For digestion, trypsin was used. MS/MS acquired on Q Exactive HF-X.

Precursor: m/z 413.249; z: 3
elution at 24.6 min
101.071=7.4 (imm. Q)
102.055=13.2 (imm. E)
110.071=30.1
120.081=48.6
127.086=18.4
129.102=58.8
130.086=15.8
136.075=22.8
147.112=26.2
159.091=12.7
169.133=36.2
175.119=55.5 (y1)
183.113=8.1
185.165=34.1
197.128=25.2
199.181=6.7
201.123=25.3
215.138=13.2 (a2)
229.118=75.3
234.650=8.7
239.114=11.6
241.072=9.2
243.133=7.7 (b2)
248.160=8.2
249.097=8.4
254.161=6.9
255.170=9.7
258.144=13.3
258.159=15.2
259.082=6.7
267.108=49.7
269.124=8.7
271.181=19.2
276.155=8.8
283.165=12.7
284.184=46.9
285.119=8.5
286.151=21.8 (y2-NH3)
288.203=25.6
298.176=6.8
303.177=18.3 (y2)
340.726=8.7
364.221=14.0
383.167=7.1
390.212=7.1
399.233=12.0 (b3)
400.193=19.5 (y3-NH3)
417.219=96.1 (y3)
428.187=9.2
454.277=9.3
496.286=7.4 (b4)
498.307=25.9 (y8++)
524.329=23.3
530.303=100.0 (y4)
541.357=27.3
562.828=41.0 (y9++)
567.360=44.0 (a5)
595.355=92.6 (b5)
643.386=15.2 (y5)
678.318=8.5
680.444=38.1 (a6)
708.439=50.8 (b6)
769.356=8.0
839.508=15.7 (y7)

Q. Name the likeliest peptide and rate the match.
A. LERPVILNQR
ID confidence: confident

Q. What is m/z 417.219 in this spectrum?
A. The m/z 417.219 peak is y3, meaning the last 3 residues (NQR), charge 1+.